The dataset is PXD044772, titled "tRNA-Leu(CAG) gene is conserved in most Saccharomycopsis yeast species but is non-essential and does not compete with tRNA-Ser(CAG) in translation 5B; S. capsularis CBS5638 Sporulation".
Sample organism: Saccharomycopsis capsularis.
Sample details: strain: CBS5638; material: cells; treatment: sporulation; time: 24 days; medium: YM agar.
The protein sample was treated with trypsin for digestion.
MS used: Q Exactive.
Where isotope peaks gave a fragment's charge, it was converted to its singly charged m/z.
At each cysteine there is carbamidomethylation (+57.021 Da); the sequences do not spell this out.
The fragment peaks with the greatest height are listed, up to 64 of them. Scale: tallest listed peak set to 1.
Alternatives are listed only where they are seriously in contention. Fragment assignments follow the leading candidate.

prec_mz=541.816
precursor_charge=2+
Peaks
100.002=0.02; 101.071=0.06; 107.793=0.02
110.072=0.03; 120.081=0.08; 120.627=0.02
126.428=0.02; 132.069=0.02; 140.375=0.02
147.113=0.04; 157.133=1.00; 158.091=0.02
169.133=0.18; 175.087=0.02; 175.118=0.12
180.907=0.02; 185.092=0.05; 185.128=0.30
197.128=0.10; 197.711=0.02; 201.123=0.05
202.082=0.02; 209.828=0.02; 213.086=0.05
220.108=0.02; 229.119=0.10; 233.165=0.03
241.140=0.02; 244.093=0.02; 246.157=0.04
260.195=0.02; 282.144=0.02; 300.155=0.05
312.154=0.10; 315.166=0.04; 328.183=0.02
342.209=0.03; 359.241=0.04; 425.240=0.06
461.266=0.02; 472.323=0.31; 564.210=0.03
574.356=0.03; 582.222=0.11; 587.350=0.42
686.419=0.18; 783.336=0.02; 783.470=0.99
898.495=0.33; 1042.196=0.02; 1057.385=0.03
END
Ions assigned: y1 +R at 175.118, y2 +A at 246.157, y3 +I at 359.241, y4 +L at 472.323, y5 +D at 587.350, y6 +V at 686.419, y7 +P at 783.470, y8 +D at 898.495, b2 +AI at 185.128, b3 +D at 300.155, y1-NH3 at 158.091, y3-NH3 at 342.209, b3-H2O at 282.144, a2 at 157.133, internal PV-CO at 169.133, internal DP-CO at 185.092, internal PV at 197.128, internal ID-CO at 201.123, internal DP at 213.086, internal ID at 229.119, internal DPV at 312.154, internal IDPV at 425.240
Proposed peptides:
1) AIDPVDLIAR (0.99)
Elemental formula: C48H83N13O15
Monoisotopic mass: 1081.6132 Da
Explained intensity: 85%
Bonds covered: 8 of 9
From protein: Ssz1 protein (DASC09_049550, A0AAV5QRT9)